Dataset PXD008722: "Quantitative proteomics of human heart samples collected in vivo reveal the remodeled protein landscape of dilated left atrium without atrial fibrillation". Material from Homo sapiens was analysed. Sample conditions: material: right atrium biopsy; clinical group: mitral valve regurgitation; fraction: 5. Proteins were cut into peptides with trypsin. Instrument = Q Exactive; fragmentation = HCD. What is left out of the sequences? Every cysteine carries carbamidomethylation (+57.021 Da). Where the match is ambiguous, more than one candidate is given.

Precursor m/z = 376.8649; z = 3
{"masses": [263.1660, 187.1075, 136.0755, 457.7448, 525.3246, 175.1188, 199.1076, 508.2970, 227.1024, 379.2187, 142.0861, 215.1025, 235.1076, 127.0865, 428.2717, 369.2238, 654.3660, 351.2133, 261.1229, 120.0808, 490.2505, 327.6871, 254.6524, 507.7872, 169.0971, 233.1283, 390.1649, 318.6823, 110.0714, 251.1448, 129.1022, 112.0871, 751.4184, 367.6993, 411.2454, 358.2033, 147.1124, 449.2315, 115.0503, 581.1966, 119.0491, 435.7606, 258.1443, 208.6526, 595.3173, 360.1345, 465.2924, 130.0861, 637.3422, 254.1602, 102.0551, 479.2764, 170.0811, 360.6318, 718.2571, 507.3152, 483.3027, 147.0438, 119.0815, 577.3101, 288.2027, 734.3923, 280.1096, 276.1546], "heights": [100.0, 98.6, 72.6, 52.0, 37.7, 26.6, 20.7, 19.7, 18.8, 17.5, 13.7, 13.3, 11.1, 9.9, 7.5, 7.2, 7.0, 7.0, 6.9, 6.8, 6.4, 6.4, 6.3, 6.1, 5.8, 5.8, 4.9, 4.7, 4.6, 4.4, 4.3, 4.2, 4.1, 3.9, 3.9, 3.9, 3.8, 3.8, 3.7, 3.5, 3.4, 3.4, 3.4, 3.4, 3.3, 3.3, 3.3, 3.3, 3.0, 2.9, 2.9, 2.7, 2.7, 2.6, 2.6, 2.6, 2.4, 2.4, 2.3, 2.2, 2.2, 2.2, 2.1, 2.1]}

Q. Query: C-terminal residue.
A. Arginine, written R.

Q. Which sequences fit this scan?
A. DVYPEPPRR - 99%

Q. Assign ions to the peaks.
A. 102.0551 [immonium E] | 112.0871 [immonium R-NH3] | 136.0755 [immonium Y] | 175.1188 [y1] | 187.1075 [a2] | 199.1076 [int PE-CO] | 215.1025 [b2] | 227.1024 [int PE] | 233.1283 [int YP-CO] | 251.1448 [y6³⁺] | 254.1602 [int PR] | 254.6524 [y4-NH3²⁺] | 261.1229 [int YP] | 263.1660 [y4²⁺] | 318.6823 [y5-H2O²⁺] | 327.6871 [y5²⁺] | 351.2133 [int PPR] | 367.6993 [y6-NH3²⁺] | 390.1649 [int YPE] | 411.2454 [y3-NH3] | 428.2717 [y3] | 449.2315 [y7-NH3²⁺] | 457.7448 [y7²⁺] | 507.3152 [y4-H2O] | 508.2970 [y4-NH3] | 525.3246 [y4] | 577.3101 [int PEPPR] | 637.3422 [y5-NH3] | 654.3660 [y5] | 734.3923 [y6-NH3] | 751.4184 [y6]